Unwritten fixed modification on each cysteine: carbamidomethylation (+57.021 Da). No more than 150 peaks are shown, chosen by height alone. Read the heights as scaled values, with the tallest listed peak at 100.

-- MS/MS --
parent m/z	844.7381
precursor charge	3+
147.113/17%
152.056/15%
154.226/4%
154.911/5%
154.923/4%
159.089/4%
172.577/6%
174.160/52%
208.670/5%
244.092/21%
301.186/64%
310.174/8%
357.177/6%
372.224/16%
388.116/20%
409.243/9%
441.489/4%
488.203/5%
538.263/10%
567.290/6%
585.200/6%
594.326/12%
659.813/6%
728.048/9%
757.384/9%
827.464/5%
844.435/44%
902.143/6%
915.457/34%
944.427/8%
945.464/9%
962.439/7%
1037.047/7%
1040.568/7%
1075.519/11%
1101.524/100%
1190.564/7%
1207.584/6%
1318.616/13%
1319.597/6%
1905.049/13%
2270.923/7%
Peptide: TNLTHYTMLDQIGEGTYGQVYK (99%)
Theoretical neutral mass: 2531.2002 Da
Precursor error: -3.1 ppm
Intensity explained: 58%
From protein: Cyclin-dependent kinase 12 (cdk-12, P46551)
Protein positions: 306-327
Protein's organism: Caenorhabditis elegans
Precursor neutral mass: 2531.192 Da
Fragment ions:
  147.113 y1
  310.174 y2
  409.243 y3
  594.326 y5
  757.384 y6
  915.457 y8
  1101.524 y10
  567.290 b5
  962.439 b8
  1075.519 b9
  538.263 b9++
  1190.564 b10
  1318.616 b11
  659.813 b11++
  1207.584 y21-NH3++
  944.427 b8-H2O
  301.186 a3
  244.092 int(DQ)
  357.177 int(LDQ)

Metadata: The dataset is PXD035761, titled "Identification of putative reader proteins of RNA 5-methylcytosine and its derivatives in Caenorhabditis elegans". This one is from Caenorhabditis elegans. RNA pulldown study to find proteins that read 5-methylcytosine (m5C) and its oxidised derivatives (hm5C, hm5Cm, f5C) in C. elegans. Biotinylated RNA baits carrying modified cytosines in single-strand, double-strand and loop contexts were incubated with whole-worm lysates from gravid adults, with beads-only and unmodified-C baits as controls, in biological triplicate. Recorded for this sample: material: whole worm lysate, RNA bait pulldown; time: gravid adult; medium: NGM plates with E. coli HB101. Proteins were proteolysed with trypsin. The instrument was Q Exactive. Fragment peaks have been charge-reduced to 1+ wherever their charge could be determined.